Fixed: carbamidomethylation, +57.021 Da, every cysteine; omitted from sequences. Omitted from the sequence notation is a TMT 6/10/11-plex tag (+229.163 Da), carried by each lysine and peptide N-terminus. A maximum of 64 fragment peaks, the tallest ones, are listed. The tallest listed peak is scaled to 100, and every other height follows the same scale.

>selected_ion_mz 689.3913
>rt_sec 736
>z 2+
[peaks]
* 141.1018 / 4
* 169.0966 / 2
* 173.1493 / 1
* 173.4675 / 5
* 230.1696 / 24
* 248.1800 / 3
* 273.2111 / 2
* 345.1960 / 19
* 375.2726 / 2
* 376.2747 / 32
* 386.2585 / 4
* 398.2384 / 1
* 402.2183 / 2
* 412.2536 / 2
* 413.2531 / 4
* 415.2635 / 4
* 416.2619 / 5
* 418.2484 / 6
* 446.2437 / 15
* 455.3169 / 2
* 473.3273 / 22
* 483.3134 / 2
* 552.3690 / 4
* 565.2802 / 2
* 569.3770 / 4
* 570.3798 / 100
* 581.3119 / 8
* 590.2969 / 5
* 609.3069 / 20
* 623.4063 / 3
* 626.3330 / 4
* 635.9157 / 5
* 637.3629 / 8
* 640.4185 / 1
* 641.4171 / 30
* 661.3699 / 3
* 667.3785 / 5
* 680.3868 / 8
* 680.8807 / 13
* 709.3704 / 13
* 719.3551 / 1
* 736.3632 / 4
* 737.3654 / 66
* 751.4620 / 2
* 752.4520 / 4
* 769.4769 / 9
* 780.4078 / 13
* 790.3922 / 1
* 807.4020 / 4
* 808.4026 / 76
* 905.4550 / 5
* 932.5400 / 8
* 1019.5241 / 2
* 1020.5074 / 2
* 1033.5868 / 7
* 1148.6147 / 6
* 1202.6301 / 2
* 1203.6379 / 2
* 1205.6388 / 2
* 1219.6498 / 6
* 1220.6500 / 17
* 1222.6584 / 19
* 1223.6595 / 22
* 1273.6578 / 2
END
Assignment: DTYQAPPK (0.99)
Modifications: only the fixed ones
Calculated mass: 1376.7706 Da
Error: -1.8 ppm
Explained intensity: 76%
Bonds covered: 7 of 7
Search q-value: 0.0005
Protein: Aconitate hydratase, mitochondrial (CTHT_0048840, G0SB45)
Precursor neutral mass: 1376.768 Da
Order not shown by the fragments: none
Peaks accounted for: y1 at 376.27; y2 at 473.33; y3 at 570.38; y4 at 641.42; y5 at 769.48; y6 at 932.54; y7 at 1033.59; b1 at 345.20; b2 at 446.24; b3 at 609.31; b4 at 737.37; b5 at 808.40; b6 at 905.46; y2-H2O at 455.32; y3-H2O at 552.37; y4-H2O at 623.41; y5-NH3 at 752.45; b4-H2O at 719.36; b5-H2O at 790.39; a2 at 418.25; a3 at 581.31; a4 at 709.37; a5 at 780.41; precursor-H2O++ at 680.39; precursor-NH3++ at 680.88; int AP-CO at 141.10; int AP at 169.10; whole tag at 230.17

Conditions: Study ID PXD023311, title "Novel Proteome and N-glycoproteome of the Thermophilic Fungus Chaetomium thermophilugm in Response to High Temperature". The specimen is from Thermochaetoides thermophila. Recorded for this sample: strain: CGMCC 3.17990; material: mycelium; medium: CCM medium; time: 3 days growth; temperature: 30, 50 and 55 °C mixed in one TMT set; fraction: 16. The protein sample was treated with trypsin for digestion. The instrument was Q Exactive Plus, and the fragmentation method was HCD.